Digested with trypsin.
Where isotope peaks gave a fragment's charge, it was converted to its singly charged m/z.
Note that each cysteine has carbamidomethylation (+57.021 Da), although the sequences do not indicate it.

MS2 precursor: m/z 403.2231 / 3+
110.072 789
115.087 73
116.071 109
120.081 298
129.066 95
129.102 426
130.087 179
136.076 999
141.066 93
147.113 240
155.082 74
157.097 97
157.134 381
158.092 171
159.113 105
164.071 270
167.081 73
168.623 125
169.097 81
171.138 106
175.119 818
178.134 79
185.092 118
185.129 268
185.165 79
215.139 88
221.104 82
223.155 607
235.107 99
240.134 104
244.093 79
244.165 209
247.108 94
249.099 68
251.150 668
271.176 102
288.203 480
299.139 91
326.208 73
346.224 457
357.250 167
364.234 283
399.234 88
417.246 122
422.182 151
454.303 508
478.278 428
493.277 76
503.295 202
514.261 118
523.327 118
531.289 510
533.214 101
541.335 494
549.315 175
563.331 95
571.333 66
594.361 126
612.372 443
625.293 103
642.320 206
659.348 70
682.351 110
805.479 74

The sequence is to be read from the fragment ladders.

At charge 3+, a precursor m/z of 403.2231 gives a neutral mass of 1206.647 Da.

Reading from the C-terminal end, the y series starts at water plus a proton (19.018):
y1 175.119: +156.101 = R
y2 288.203: +113.084 = L/I
y3 417.246: +129.043 = E
y4 531.289: +114.043 = N
y5 659.348: +128.059 = Q
Step from the last y ion to MH+: 548.31 = an unassigned stretch

The b-ion series, read from the N-terminus, with a start of 1.007 (one proton):
b2 251.150: +250.143 = a gap that fits H + L/I (order open)
b3 364.234: +113.084 = L/I
b4 478.278: +114.044 = N
b5 549.315: +71.037 = A

Combined: [250.143]LNAQNELR. These steps give only the mass of each gap. Mass does not tell L from I, so L stands for either.

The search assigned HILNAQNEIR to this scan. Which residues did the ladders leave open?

HI weighs 250.143, for the gap of 250.143.
The whole peptide comes to 1206.647 Da, against 1206.647 measured.

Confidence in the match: secure
Marked peaks: imm H 110.07; y1-NH3 158.09; y1 175.12; a2 223.16; int. NE 244.09; b2 251.15; y2-NH3 271.18; y2 288.20; b3-H2O 346.22; b3 364.23; y3-H2O 399.23; y3 417.25; b4 478.28; y4-NH3 514.26; y4 531.29; b5 549.32; y5-NH3 642.32; y5 659.35